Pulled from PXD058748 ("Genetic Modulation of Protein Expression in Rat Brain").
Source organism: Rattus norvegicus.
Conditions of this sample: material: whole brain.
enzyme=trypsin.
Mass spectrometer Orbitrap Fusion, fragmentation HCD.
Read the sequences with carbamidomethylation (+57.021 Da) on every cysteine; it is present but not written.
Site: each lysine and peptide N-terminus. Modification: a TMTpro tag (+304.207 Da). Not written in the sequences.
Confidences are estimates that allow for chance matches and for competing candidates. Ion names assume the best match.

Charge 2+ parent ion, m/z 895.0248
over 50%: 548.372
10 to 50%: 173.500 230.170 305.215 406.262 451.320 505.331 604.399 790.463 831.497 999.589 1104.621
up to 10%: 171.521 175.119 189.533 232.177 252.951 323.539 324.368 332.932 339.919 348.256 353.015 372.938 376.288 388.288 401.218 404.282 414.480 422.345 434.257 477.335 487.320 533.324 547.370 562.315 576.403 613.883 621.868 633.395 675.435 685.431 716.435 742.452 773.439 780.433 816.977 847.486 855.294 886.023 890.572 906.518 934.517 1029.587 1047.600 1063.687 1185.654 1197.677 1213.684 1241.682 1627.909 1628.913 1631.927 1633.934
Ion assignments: 451.320 [y1 +K], 548.372 [y2 +P], 685.431 [y3 +H], 742.452 [y4 +G], 999.589 [y7 +GSL], 1185.654 [y9 +AD], 406.262 [b1 +T], 505.331 [b2 +V], 604.399 [b3 +V], 675.435 [b4 +A], 790.463 [b5 +D], 847.486 [b6 +G], 934.517 [b7 +S], 1047.600 [b8 +L], 1104.621 [b9 +G], 1241.682 [b10 +H], 487.320 [b2-H2O], 1029.587 [b8-H2O], 477.335 [a2], 576.403 [a3], 906.518 [a7], 1213.684 [a10], 886.023 [parent-H2O++], 305.215 [tag ion]
Interpretation: TVVADGSLGHPK
Probability: 0.99
Other possibilities: none close
Elemental formula: C67[13C]14H135N17[15N]4O23
Precursor error: -2.3 ppm
Intensity explained: 61%
Order not fixed by the main ion series: none